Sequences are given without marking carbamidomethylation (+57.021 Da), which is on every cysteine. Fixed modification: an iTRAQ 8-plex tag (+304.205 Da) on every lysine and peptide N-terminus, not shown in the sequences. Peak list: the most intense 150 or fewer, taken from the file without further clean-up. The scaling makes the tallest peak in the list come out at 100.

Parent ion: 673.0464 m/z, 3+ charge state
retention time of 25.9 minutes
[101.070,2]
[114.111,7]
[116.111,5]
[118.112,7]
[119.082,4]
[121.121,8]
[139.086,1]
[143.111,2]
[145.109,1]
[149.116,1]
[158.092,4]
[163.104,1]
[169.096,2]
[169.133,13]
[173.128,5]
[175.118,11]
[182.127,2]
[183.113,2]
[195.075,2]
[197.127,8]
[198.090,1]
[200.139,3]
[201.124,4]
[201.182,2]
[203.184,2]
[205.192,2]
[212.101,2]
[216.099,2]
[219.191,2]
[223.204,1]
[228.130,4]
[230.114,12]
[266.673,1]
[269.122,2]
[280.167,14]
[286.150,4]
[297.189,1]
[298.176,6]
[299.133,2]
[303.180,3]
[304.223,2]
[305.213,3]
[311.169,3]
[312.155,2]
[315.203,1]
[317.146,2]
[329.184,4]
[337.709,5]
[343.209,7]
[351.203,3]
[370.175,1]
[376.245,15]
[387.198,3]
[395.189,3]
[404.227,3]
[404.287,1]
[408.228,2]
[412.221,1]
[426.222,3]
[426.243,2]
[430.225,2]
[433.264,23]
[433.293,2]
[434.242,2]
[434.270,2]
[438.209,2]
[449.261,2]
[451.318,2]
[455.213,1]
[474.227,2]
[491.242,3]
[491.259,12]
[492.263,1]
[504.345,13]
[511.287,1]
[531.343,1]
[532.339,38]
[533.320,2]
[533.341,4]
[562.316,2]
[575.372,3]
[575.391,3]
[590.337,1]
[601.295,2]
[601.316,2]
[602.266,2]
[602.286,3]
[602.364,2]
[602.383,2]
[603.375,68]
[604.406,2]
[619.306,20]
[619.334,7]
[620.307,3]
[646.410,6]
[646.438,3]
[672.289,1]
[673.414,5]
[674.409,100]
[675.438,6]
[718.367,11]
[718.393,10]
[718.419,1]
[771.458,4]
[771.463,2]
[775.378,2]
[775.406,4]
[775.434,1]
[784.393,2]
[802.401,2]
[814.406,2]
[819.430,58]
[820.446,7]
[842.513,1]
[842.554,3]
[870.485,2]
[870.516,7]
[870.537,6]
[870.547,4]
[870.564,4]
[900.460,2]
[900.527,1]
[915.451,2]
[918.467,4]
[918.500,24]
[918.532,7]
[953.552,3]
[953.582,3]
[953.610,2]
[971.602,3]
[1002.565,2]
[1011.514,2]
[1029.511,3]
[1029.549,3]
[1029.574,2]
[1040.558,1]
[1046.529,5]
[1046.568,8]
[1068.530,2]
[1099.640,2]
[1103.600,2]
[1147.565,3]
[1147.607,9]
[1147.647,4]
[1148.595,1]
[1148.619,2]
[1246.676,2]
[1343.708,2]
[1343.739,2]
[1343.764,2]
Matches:
  AGVAAPVTQVTVQSTQR, 0.99
Modifications: only the fixed ones | Monoisotopic mass: 2016.1271 Da | Mass error: -4.8 ppm | Share of listed intensity explained: 58% | From protein: Plectin (PYGM, A0ABI7VTX6) | Organism: Felis catus | Precursor neutral mass: 2016.117 Da
Explained peaks:
Imm-Q: 101.070
reporter: 114.111
reporter: 116.111
reporter: 118.112
reporter: 121.121
y1-NH3+: 158.092
int. AP: 169.096
int. PV-CO: 169.133
int. VT-CO: 173.128
y1+: 175.118
int. VT-H2O: 183.113
int. PV: 197.127
int. VT: 201.124
int. TQ-H2O: 212.101
int. QS: 216.099
int. TQ: 230.114
int. PVT-H2O: 280.167
y2-NH3+: 286.150
int. PVT: 298.176
int. QST-H2O: 299.133
y2+: 303.180
whole tag: 305.213
int. VTQ-H2O: 311.169
int. QST: 317.146
int. VTQ: 329.184
b1+: 376.245
y3-NH3+: 387.198
y3+: 404.227
b2+: 433.264
b2+ M+1: 434.270
y4-NH3+: 474.227
y4+: 491.259
y4+ M+1: 492.263
a3+: 504.345
b3+: 532.339
b3+ M+1: 533.341
y5-H2O+: 601.295
y5-NH3+: 602.286
b4+: 603.375
y5+: 619.306
y5+ M+1: 620.307
y6+: 718.393
b6+: 771.463
y7-NH3+: 802.401
y7+: 819.430
b7+: 870.537
y8+: 918.500
b8-H2O+: 953.582
b8+: 971.602
y9-NH3+: 1029.549
y9+: 1046.568
b9+: 1099.640
y10+: 1147.607
y10+ M+1: 1148.619
y11+: 1246.676
y12+: 1343.739

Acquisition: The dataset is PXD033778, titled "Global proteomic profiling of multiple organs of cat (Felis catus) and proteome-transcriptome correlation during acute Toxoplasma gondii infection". Organism: Felis catus. Sample conditions: time: 7 days post-infection. The peptides result from digestion with trypsin. The spectra were recorded on TripleTOF 5600.